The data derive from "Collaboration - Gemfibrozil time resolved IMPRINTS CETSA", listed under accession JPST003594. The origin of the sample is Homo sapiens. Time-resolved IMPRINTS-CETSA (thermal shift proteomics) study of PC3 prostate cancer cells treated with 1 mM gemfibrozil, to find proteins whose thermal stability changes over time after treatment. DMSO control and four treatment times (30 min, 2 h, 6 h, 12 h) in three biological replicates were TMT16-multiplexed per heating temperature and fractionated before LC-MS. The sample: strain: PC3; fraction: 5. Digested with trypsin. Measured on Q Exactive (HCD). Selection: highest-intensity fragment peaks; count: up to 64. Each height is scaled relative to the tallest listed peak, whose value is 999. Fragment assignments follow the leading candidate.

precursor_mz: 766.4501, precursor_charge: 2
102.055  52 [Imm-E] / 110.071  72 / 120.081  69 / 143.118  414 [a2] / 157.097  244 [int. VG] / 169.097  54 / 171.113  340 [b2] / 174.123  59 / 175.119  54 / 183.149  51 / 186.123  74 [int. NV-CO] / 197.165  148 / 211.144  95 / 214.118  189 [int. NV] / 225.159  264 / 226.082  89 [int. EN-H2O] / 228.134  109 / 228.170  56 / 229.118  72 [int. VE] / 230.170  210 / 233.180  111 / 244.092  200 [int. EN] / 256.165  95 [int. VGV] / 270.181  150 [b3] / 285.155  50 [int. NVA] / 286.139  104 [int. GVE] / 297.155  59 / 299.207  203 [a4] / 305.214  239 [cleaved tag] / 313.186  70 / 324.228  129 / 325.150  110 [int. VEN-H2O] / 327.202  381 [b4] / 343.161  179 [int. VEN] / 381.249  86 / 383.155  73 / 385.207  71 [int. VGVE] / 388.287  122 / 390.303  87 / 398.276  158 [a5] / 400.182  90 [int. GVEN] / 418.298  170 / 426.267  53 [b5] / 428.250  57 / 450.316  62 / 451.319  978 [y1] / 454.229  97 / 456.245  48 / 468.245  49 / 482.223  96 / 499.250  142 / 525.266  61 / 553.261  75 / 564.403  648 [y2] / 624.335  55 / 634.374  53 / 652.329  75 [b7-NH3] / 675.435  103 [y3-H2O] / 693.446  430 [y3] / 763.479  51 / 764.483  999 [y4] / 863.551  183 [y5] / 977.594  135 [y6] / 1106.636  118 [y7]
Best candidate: GIVGVENVAELK[TMTpro] [probable, 90%]
Modified residues: a TMTpro tag on K12 | Chemical formula: C62[13C]7H119N15[15N]2O21 | Theoretical neutral mass: 1530.8942 Da | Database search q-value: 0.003 | Protein: Glycogen phosphorylase, liver form (PYGL, P06737) | Position in protein: 18-29 | Protein's organism: Homo sapiens | Observed mass: 1530.886 Da | Order taken from the database: G1-I2